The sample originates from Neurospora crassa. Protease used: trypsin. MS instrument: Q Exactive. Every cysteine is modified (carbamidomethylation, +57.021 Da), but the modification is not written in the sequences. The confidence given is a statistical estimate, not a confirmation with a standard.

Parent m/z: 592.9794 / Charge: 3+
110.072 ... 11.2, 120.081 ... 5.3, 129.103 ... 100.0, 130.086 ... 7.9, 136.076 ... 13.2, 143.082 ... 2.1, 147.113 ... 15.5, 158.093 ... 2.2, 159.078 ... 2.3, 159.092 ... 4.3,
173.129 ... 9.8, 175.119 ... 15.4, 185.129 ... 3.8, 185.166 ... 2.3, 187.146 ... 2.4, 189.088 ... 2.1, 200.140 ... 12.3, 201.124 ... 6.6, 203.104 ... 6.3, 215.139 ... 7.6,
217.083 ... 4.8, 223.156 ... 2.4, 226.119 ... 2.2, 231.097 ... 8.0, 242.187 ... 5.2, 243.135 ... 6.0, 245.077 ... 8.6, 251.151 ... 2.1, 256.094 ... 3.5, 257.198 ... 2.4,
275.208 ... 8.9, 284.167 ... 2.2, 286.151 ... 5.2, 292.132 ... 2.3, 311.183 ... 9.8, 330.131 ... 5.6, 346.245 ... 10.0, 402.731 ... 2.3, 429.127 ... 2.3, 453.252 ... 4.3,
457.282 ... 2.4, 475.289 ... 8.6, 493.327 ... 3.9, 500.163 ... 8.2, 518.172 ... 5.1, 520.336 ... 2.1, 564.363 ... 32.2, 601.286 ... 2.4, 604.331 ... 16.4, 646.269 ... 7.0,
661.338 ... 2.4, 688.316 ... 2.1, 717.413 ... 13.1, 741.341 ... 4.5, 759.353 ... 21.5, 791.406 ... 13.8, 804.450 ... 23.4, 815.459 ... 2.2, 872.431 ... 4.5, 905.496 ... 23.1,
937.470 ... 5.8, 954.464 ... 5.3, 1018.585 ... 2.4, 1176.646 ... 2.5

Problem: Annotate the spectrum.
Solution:
y(1)	147.113
y(2)	275.208
y(3)	346.245
y(4)	475.289
y(5)	604.331
y(6)	717.413
y(7)	804.450
y(7)²⁺	402.731
y(8)	905.496
y(8)²⁺	453.252
y(9)	1018.585
y(11)	1176.646
b(2)	242.187
b(5)	601.286
b(6)	688.316
b(7)	759.353
b(8)	872.431
y(1)-H2O	129.103
y(1)-NH3	130.086
y(2)-H2O	257.198
y(4)-H2O	457.282
b(7)-H2O	741.341
internal-EEA	330.131

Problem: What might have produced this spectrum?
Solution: IKDEDSALTSLEEAKK
Est. probability: 0.99

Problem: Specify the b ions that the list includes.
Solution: b2, b5, b6, b7 and b8.

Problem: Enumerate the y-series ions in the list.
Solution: y1, y2, y3, y4, y5, y6, y7, y8, y9 and y11.

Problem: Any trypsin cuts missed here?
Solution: 2 skipped, after K2 and K15.

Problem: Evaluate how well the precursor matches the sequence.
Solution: We calculate m/z 592.9790, so the error is +0.6 ppm.